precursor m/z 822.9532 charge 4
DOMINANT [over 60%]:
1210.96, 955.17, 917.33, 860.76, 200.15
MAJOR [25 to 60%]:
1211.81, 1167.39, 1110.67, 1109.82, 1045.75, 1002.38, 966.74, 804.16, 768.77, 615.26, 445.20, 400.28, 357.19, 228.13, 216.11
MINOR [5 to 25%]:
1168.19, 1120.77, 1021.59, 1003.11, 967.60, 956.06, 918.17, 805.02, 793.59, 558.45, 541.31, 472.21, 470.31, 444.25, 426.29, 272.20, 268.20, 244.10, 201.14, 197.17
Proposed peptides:
1. LTAALASQISDGASAVLLASEQAVKEHNLKPR (confident)
Modifications: none
Elemental formula: C142H242N42O47
Precursor error: -0.0 ppm
Explained intensity: 56%
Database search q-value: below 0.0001
Protein: Acetyl-CoA acetyltransferase (MSMEG_6008, A0R4Z5)
Position in protein: 231-262
Observed mass: 3287.784 Da
Matched peaks:
272.20  y2
400.28  y3
1021.59  y8
1120.77  y9
768.77  y13(2+)
804.16  y14(2+)
860.76  y15(2+)
917.33  y16(2+)
966.74  y17(2+)
1002.38  y18(2+)
1045.75  y19(2+)
1109.82  y21(2+)
1167.39  y22(2+)
1210.96  y23(2+)
357.19  b4
470.31  b5
541.31  b6
197.17  b2-18
268.20  b3-18

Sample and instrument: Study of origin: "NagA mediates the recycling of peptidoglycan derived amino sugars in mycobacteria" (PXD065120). The sample was prepared from Mycolicibacterium smegmatis. Sample details: material: whole cells; medium: Middlebrook 7H9; time: mid-exponential phase (OD600 0.8); genotype: wild type. Protein cleavage by trypsin. Acquisition was done on Orbitrap Fusion. Fragment masses are of low resolution, good to about 0.5 m/z.